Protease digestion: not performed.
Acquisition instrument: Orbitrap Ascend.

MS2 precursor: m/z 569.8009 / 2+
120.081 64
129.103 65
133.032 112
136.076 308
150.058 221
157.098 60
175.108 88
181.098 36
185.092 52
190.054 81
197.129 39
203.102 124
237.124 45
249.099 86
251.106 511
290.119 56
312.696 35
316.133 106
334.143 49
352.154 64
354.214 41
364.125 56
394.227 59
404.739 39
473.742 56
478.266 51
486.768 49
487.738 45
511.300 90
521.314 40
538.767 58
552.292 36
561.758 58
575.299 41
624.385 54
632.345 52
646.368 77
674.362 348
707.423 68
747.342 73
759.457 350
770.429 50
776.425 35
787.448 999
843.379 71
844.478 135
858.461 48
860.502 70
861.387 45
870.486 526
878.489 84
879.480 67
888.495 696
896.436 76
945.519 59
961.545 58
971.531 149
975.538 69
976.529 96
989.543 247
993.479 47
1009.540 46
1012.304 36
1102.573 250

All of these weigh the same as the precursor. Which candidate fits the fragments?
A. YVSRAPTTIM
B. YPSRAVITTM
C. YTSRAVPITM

B.

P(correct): 99%
Peak assignments:
y1 150.058
y2 251.106
y3 352.154
y9 975.538
b5 575.299
b6 674.362
b7 787.448
b7++ 394.227
b8 888.495
b9 989.543
y3-H2O 334.143
b8-H2O 870.486
b9-H2O 971.531
a6 646.368
a7 759.457
a8 860.502
a9 961.545
PS-CO internal 157.098
TT-CO internal 175.108
PS internal 185.092
TT internal 203.102
PSRAV internal 511.300
PSRAVI internal 624.385
imm(Y) 136.076